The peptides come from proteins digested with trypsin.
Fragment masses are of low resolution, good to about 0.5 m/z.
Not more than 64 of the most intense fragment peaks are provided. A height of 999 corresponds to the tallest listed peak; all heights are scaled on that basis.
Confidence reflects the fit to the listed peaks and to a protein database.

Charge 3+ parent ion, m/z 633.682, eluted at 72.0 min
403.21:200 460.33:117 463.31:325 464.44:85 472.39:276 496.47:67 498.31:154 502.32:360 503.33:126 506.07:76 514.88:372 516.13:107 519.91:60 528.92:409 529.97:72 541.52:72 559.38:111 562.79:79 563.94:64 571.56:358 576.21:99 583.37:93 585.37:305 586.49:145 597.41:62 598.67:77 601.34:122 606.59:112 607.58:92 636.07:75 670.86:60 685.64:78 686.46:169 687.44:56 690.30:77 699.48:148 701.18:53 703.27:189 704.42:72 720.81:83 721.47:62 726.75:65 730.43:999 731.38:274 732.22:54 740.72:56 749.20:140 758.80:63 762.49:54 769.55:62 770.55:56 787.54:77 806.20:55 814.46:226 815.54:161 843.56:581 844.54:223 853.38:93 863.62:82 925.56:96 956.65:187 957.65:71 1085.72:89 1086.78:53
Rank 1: LDAALQSDGGERLATLIR (confidence 0.45) / VRPGPGHLKPDGSAQGGLR (confidence 0.15)
More than one peptide fits the precursor and some of the fragments.
Observed mass: 1898.024 Da
Assignments under the best match:
403.21 200 ?
460.33 117 ?
463.31 325 ?
464.44 85 ?
472.39 276 ?
496.47 67 ?
498.31 154 ?
502.32 360 y_4
503.33 126 y_4 iso1
506.07 76 ?
514.88 372 y_9++
516.13 107 ?
519.91 60 ?
528.92 409 ?
529.97 72 ?
541.52 72 ?
559.38 111 ?
562.79 79 ?
563.94 64 ?
571.56 358 ?
576.21 99 ?
583.37 93 ?
585.37 305 ?
586.49 145 ?
597.41 62 ?
598.67 77 ?
601.34 122 y_11++
606.59 112 ?
607.58 92 ?
636.07 75 ?
670.86 60 ?
685.64 78 ?
686.46 169 y_6
687.44 56 y_6 iso1
690.30 77 ?
699.48 148 b_7 or b_14++
701.18 53 ?
703.27 189 ?
704.42 72 ?
720.81 83 ?
721.47 62 ?
726.75 65 ?
730.43 999 ?
731.38 274 ?
732.22 54 ?
740.72 56 ?
749.20 140 ?
758.80 63 ?
762.49 54 ?
769.55 62 ?
770.55 56 ?
787.54 77 ?
806.20 55 ?
814.46 226 b_8
815.54 161 ?
843.56 581 ?
844.54 223 ?
853.38 93 ?
863.62 82 ?
925.56 96 ?
956.65 187 ?
957.65 71 ?
1085.72 89 y_10
1086.78 53 y_10 iso1